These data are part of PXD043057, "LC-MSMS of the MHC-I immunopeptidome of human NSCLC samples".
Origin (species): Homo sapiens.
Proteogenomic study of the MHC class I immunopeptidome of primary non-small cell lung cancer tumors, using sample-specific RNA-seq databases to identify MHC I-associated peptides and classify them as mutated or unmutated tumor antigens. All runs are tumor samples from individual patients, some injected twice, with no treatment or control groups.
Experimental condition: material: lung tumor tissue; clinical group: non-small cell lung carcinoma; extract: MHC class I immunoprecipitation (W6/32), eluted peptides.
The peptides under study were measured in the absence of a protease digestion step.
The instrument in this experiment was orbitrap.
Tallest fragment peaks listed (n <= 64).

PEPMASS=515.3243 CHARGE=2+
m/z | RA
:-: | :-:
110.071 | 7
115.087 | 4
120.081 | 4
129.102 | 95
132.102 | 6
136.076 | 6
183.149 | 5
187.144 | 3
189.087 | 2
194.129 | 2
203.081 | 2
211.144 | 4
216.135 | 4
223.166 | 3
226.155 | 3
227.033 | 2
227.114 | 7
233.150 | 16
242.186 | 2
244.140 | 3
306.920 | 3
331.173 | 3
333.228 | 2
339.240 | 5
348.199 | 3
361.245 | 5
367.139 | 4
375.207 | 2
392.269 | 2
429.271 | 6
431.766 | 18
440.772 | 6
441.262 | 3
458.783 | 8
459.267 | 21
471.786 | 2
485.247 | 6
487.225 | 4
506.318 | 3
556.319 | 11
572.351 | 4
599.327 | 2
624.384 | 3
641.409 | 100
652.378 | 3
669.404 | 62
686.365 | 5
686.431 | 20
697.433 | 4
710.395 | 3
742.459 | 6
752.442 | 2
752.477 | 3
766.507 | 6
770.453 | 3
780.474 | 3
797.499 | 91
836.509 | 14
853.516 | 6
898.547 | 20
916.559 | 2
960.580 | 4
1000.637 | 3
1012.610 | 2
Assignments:
y1 +L 132.102
y2 +T 233.150
y3 +K 361.245
b2 +SR 244.140
b3 +S 331.173
b4 +K 459.267
b5 +P 556.319
b6 +L 669.404
b7 +K 797.499
b8 +T 898.547
b2-NH3 227.114
b6-NH3 652.378
b7-NH3 780.474
b8-H2O++ 440.772
a6 641.409
precursor-H2O++ 506.318
internal-KPL 339.240
Match: SRSKPLKTL (confident)
Chemical formula: C45H84N14O13 | Monoisotopic mass: 1028.6342 Da | Mass error: -0.2 ppm | Bond coverage: 7 of 8 | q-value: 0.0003 | Precursor neutral mass: 1028.634 Da